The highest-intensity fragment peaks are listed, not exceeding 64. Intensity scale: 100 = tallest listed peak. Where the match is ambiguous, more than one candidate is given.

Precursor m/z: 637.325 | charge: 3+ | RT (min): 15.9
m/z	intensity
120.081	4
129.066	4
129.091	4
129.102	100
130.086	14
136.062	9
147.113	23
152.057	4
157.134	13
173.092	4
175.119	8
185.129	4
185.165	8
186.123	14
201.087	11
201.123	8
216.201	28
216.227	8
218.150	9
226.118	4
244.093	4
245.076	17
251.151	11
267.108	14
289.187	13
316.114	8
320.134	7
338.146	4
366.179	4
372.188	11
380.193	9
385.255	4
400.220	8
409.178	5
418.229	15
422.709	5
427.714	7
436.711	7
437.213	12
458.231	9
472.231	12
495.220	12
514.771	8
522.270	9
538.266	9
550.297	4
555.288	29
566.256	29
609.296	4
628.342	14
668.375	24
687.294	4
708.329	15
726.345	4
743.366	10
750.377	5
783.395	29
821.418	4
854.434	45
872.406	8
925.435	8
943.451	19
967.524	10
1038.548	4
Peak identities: y1 147.113; y2 218.150; y3 289.187; y4 418.229; y5 555.288; y6 668.375; y7 783.395; y8 854.434; y8++ 427.714; y9 967.524; y10 1038.548; b2 129.066; b4 385.255; b6 628.342; b7 743.366; b7++ 372.188; b8 872.406; b8++ 436.711; b9 943.451; b9++ 472.231; y1-H2O 129.102; y1-NH3 130.086; y2-NH3 201.123; y4-H2O 400.220; y5-NH3 538.266; b7-NH3 726.345; b9-H2O 925.435; internal AL-CO 157.134; internal EA-CO 173.092; internal AL 185.129; internal GK 186.123; internal EA 201.087; internal NE 244.093; internal ED 245.076; internal LH 251.151; internal HE 267.108; internal DEA 316.114; internal HEA-H2O 320.134; internal HEA 338.146; internal DLH 366.179; internal LHE 380.193; internal ADLH 437.213; internal DLHE 495.220
Rank 1: AGKKNEDEALADLHEAAK (secure)
Matched intensity: 77%; Bonds covered: 14 of 17; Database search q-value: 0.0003; Measured neutral mass: 1908.953 Da; Order not fixed by the main ion series: A1-G2, N5-E6

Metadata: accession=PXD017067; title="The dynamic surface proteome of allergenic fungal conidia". Conditions of this sample: organism: Alternaria alternata; material: resting conidia. The sample was digested using trypsin. These spectra were measured on Q Exactive.